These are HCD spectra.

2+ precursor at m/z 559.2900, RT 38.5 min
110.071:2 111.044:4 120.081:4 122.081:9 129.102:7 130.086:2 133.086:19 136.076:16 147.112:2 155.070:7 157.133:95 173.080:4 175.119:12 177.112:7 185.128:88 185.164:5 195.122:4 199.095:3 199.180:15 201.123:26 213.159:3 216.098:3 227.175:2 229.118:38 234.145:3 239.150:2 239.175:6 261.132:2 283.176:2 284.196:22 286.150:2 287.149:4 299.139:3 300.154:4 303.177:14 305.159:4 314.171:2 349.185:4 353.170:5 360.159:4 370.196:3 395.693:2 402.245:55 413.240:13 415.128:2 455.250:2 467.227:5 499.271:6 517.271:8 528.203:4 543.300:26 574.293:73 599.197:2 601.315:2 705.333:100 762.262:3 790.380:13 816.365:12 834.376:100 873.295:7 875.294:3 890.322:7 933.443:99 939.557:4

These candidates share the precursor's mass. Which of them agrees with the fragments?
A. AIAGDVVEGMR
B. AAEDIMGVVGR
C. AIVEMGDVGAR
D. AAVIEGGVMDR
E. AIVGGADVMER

Option C, AIVEMGDVGAR.

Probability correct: 90%
Peak labels: y1 (175.119); y3 (303.177); y4 (402.245); y5 (517.271); y6 (574.293); y7 (705.333); y7^2 (353.170); y8 (834.376); y9 (933.443); y9^2 (467.227); b2 (185.128); b3 (284.196); b4 (413.240); y3-17 (286.150); y8-18 (816.365); a2 (157.133); int. IV-28 (185.164); int. VE-28 (201.123); int. IV (213.159); int. VE (229.118); int. VEM (360.159)